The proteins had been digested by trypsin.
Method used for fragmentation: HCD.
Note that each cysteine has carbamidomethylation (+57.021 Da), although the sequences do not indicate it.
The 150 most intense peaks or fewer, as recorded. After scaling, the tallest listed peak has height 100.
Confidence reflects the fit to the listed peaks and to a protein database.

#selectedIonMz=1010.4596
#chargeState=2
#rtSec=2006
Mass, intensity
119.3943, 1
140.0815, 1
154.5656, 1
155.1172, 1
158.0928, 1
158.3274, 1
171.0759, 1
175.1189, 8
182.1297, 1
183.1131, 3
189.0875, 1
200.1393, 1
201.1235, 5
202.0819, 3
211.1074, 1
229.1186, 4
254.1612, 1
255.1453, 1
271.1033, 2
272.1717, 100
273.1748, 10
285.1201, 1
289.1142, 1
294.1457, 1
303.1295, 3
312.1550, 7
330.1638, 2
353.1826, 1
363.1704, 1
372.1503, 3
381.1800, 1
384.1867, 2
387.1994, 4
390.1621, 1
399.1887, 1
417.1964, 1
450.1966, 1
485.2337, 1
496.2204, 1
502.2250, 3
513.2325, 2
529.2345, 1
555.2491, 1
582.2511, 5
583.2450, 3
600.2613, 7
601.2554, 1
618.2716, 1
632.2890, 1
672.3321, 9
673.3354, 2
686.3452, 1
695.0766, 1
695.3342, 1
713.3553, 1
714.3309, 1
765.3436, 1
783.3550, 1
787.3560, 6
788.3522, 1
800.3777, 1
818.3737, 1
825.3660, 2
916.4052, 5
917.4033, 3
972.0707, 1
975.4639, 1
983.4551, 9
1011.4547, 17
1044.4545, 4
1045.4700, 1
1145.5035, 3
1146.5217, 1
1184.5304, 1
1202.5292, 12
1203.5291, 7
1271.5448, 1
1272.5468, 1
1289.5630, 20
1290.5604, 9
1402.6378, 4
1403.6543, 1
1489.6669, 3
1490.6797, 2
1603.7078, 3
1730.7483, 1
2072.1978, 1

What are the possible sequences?
1. Q(+0.98)VTSNSLSGTQEDGLDDPR 0.99

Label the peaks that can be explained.
- y1-NH3, 158.0928
- int(TS-H2O), 171.0759
- y1, 175.1189
- int(TS), 189.0875
- a2, 201.1235
- int(SN), 202.0819
- b2-H2O, 211.1074
- b2, 229.1186
- y2-H2O, 254.1612
- y2-NH3, 255.1453
- int(SNS-H2O), 271.1033
- y2, 272.1717
- y2 iso1, 273.1748
- int(TSN-H2O), 285.1201
- int(SNS), 289.1142
- int(TSN), 303.1295
- b3-H2O, 312.1550
- b3, 330.1638
- y3, 387.1994
- int(TSNS), 390.1621
- b4-H2O, 399.1887
- b4, 417.1964
- y4, 502.2250
- b5-H2O, 513.2325
- b6-H2O, 600.2613
- b6-NH3, 601.2554
- b6, 618.2716
- y6, 672.3321
- y6 iso1, 673.3354
- b7-H2O, 713.3553
- b7-NH3, 714.3309
- y7, 787.3560
- y7 iso1, 788.3522
- b8-H2O, 800.3777
- b8, 818.3737
- y8, 916.4052
- y8 iso1, 917.4033
- y9, 1044.4545
- y10, 1145.5035
- y11-H2O, 1184.5304
- y11, 1202.5292
- y11 iso1, 1203.5291
- y12-H2O, 1271.5448
- y12-H2O iso1, 1272.5468
- y12, 1289.5630
- y12 iso1, 1290.5604
- y13, 1402.6378
- y14, 1489.6669
- y14 iso1, 1490.6797
- y15, 1603.7078
- b17-H2O, 1730.7483

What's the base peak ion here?
m/z 272.1717 = y2; the last 2 residues (PR), charge 1+.

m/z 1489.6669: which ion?
The peak at m/z 1489.6669 comes from y14, that is, the last 14 residues (SLSGTQEDGLDDPR), charge 1+.